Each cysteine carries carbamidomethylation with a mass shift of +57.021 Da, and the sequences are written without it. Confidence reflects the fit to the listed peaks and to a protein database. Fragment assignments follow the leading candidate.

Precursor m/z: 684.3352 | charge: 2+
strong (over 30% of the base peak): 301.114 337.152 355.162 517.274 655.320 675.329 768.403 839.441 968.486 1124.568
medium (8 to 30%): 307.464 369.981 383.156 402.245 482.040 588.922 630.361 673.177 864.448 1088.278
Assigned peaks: b3 301.114, b4-17 383.156, y5 655.320, prec-18^2 675.329, y6 768.403, y7 839.441, y8 968.486, y10 1124.568
Candidate peptides:
* QDGVEALDFFAR [firm]
Molecular formula: C61H90N16O20
Monoisotopic mass: 1366.6517 Da
Precursor mass error: +3.0 ppm
Bonds covered: 6 of 11
Neutral mass: 1366.656 Da
Stretches of unproven order: Q1-D2, D8-R12

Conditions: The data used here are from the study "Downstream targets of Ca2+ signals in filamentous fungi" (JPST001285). Conditions of this sample: organism: Aspergillus nidulans. Proteolysis was carried out with trypsin. Which instrument and fragmentation? Q Exactive and HCD.